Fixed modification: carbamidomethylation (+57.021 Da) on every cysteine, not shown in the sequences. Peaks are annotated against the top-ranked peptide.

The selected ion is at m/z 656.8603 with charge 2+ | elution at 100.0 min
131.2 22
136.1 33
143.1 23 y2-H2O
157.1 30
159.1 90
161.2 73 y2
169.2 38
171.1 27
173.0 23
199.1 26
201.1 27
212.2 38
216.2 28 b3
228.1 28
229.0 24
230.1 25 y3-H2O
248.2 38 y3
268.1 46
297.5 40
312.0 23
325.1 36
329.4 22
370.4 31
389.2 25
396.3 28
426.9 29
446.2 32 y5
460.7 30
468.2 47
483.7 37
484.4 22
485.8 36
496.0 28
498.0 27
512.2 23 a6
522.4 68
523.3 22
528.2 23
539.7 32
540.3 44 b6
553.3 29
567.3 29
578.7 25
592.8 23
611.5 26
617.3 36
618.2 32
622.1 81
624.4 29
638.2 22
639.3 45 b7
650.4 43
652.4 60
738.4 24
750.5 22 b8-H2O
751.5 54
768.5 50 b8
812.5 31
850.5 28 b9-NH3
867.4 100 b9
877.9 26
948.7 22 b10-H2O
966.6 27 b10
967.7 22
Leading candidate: SGAPNLVEVVVSAA
Estimated confidence: 0.99
Runners-up: none
Mods: none | Chemical formula: C57H97N15O20 | Mass error: +2.0 ppm | Intensity explained: 26% | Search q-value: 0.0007 | Order taken from the database: S1-A3, P4-L6

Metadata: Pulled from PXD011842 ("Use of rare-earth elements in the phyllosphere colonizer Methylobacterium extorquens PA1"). Source organism: Methylorubrum extorquens PA1. Sample conditions: strain: PA1; material: bacterial cells. Peptides were generated by digestion with trypsin. MS instrument: Orbitrap Fusion | fragmentation: HCD. Fragment masses are of low resolution, good to about 0.5 m/z.